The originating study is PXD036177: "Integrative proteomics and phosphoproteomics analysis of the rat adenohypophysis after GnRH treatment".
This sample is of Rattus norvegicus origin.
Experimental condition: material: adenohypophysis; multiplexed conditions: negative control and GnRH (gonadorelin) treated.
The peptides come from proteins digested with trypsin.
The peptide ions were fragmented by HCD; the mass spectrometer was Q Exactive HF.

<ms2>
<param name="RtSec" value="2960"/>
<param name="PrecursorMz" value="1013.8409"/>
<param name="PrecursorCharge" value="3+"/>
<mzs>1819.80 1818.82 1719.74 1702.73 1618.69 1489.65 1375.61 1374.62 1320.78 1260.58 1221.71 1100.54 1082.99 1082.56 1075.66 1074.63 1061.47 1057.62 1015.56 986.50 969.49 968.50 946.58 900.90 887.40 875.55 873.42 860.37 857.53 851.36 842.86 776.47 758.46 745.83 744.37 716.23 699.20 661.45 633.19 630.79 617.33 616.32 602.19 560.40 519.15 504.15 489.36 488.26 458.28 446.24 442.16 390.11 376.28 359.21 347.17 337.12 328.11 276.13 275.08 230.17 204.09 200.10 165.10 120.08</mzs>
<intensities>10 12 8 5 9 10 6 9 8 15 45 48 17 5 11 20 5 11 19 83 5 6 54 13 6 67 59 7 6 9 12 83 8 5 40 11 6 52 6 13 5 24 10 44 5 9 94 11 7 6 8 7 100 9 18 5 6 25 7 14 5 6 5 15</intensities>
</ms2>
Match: [TMT6plex]-EEGAQELNC[Carbamidomethyl]NDETVFQAVDTALK[TMT6plex] (confidence 99%)
Calculated mass: 3038.4908 Da
Precursor error: +3.3 ppm
Share of listed intensity explained: 82%
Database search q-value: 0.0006
Neutral mass: 3038.501 Da
Stretches of unproven order: G3-A4
Annotation:
  120.08 immonium F
  200.10 internal AQ
  230.17 tag ion
  275.08 internal NC[Carbamidomethyl]
  276.13 internal FQ
  347.17 internal FQA
  359.21 b1
  376.28 y1
  390.11 internal C[Carbamidomethyl]ND
  446.24 internal VFQA
  488.26 b2
  489.36 y2
  504.15 internal NC[Carbamidomethyl]ND
  519.15 internal C[Carbamidomethyl]NDE
  560.40 y3
  616.32 b4
  661.45 y4
  744.37 b5
  758.46 y5-H2O
  776.47 y5
  857.53 y6-H2O
  873.42 b6
  875.55 y6
  946.58 y7
  968.50 b7-H2O
  986.50 b7
  1057.62 y8-NH3
  1074.63 y8
  1100.54 b8
  1221.71 y9
  1260.58 b9
  1320.78 y10
  1374.62 b10
  1489.65 b11
  1618.69 b12
  1719.74 b13
  1818.82 b14